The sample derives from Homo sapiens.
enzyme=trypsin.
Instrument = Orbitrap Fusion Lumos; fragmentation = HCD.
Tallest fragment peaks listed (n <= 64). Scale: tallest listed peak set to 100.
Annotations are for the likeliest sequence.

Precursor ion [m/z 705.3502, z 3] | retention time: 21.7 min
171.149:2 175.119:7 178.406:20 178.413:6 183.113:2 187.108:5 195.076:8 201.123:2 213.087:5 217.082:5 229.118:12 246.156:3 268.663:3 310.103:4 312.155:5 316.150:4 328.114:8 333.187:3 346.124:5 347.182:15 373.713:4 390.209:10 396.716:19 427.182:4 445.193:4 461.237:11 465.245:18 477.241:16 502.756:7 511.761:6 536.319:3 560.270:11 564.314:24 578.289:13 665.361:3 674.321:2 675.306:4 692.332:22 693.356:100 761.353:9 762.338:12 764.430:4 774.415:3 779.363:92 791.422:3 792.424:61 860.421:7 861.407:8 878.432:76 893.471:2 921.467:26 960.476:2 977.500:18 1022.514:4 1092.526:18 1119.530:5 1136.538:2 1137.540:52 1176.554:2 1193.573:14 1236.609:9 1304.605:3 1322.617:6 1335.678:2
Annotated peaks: y(1) +R 175.119, y(2) +A 246.156, y(3) +S 333.187, y(4) +G 390.209, y(5) +S 477.241, y(6) +T 578.289, y(7) +N 692.332, y(8) +S 779.363, y(9) +V 878.432, y(10) +V 977.500, y(11) +D 1092.526, y(12) +T 1193.573, y(13) +E 1322.617, b(1) +(tmtpro)-C(cam) 465.245, b(2) +V 564.314, b(3) +E 693.356, b(4) +V 792.424, b(5) +E 921.467, b(6) +T 1022.514, b(7) +D 1137.540, b(8) +V 1236.609, b(9) +V 1335.678, y(7)-H2O 674.321, y(7)-NH3 675.306, y(8)-H2O 761.353, y(8)-NH3 762.338, y(9)-H2O 860.421, y(9)-NH3 861.407, y(10)-NH3 960.476, y(12)-NH3 1176.554, y(13)-H2O 1304.605, b(4)-H2O 774.415, b(7)-H2O 1119.530, a(2) 536.319, a(3) 665.361, a(4) 764.430, a(5) 893.471, internal-VS 187.108, internal-VE-CO 201.123, internal-TD 217.082, internal-VE 229.118, internal-TDV 316.150, internal-ETD-H2O 328.114, internal-ETD 346.124, internal-VETD 445.193
ID: (tmtpro)-C(cam)VEVETDVVSNTSGSAR
Confidence: 0.99
PTMs: a TMTpro tag on the N-terminus and carbamidomethylation on C1 | Chemical formula: C79[13C]7H145N23[15N]2O34S | Error: +0.3 ppm | Matched intensity: 84% | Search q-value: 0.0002 | Protein: Exosome complex component RRP42 (EXOSC7, Q15024) | Position in protein: 34-50